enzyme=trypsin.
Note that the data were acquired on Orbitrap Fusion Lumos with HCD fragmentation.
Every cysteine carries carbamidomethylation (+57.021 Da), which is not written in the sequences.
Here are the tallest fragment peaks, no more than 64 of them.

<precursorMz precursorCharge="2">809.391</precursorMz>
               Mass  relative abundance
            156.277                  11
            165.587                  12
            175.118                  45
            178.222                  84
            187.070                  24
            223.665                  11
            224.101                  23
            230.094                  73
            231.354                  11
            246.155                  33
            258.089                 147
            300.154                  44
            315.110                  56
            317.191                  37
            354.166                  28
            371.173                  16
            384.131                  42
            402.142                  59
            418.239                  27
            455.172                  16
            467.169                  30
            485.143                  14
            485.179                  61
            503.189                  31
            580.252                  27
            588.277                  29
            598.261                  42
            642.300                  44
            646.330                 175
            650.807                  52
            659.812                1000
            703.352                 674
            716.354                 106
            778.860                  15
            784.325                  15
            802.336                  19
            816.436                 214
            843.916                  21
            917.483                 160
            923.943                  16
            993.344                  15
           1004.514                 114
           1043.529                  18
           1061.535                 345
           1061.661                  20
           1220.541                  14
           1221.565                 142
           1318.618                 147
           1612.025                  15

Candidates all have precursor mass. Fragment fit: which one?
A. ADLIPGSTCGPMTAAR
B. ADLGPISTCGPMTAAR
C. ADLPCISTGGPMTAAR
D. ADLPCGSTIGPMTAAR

Candidate D. Looking at matched b and y ions, we get 11 for A, 11 for B, 13 for C and 17 for D.

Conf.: 99%
Labelled peaks: y1 at 175.12 | y2 at 246.16 | y3 at 317.19 | y4 at 418.24 | y6 at 646.33 | y7 at 703.35 | y8 at 816.44 | y9 at 917.48 | y10 at 1004.51 | y11 at 1061.54 | y12 at 1221.57 | y13 at 1318.62 | y13²⁺ at 659.81 | y14²⁺ at 716.35 | b2 at 187.07 | b3 at 300.15 | b8 at 802.34 | y11-H2O at 1043.53 | y13-H2O²⁺ at 650.81 | b8-H2O at 784.33 | internal PC-CO at 230.09 | internal PC at 258.09 | internal PCG at 315.11 | internal LPC at 371.17 | internal PCGS at 402.14 | internal PCGST at 503.19